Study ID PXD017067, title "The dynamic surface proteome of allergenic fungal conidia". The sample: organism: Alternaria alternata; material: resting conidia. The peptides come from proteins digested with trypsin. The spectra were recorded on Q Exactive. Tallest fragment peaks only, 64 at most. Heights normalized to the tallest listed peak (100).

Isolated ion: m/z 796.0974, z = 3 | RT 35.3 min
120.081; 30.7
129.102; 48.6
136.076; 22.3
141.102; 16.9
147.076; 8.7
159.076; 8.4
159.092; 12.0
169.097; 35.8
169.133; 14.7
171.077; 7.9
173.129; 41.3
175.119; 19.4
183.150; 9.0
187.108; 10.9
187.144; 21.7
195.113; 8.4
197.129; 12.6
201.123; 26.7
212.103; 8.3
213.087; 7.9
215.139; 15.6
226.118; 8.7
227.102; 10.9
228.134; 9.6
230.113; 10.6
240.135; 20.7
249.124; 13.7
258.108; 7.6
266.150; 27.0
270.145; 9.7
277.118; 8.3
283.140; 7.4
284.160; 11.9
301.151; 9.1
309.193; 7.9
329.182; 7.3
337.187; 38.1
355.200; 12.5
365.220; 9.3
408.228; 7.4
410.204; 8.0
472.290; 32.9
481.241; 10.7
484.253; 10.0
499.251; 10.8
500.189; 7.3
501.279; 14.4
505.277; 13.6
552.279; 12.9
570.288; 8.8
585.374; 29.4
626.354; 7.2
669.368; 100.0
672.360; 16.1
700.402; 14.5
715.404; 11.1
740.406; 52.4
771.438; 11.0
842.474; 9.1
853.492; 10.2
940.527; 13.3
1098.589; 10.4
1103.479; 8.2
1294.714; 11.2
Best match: STVSAAAPAPAPAPVSASIAPAPASAR
Estimated confidence: strong
Elemental formula: C104H172N30O34
Calculated mass: 2385.2652 Da
Mass error: +2.2 ppm
Bonds covered: 8 of 26
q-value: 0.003
Source protein: Translation initiation factor 5A-like N-terminal domain-containing protein (AA0117_g4988, A0A4Q4NIL3)
Protein positions: 480-506
Precursor neutral mass: 2385.270 Da
Fragment annotation:
y1	175.119
y5	501.279
y7	669.368
y8	740.406
y9	853.492
y10	940.527
y12	1098.589
y14	1294.714
y5-NH3	484.253
b2-H2O	171.077
b3-H2O	270.145
b6-H2O	499.251
b7-H2O	570.288
internal-SAA-H2O	212.103
internal-SAA	230.113
internal-AAP	240.135
internal-PAP	266.150
internal-PVS	284.160
internal-SAAA	301.151
internal-VSAA	329.182
internal-APAP	337.187
internal-APVS	355.200
internal-PAPV	365.220
internal-PAPAPA	505.277